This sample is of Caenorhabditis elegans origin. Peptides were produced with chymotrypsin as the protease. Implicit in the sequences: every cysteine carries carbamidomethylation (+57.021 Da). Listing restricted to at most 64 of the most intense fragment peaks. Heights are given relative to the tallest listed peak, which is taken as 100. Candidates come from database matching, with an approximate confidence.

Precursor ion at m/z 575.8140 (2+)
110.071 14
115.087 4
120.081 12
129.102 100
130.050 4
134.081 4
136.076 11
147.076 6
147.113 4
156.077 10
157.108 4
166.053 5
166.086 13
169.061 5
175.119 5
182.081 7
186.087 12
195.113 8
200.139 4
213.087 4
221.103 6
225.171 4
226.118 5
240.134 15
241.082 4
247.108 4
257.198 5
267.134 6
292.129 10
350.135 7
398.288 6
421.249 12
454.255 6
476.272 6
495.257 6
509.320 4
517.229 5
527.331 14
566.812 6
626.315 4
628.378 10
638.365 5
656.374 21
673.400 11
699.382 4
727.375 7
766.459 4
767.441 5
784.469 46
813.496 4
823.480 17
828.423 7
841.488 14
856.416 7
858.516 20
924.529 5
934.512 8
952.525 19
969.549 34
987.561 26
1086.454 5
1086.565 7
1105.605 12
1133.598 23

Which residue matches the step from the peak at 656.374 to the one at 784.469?
For a gap of 128.095, the match is lysine (K), with residue mass 128.095.

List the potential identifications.
RLKEEKGQY
Match confidence: 99%

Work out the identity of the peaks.
182.081,y1
495.257,y4
398.288,b3
527.331,b4
656.374,b5
784.469,b6
841.488,b7
421.249,b7(2+)
969.549,b8
292.129,y2-H2O
350.135,y3-NH3
509.320,b4-H2O
638.365,b5-H2O
766.459,b6-H2O
767.441,b6-NH3
823.480,b7-H2O
952.525,b8-NH3
476.272,b8-H2O(2+)
628.378,a5
813.496,a7
566.812,prec-H2O(2+)
136.076,imm Y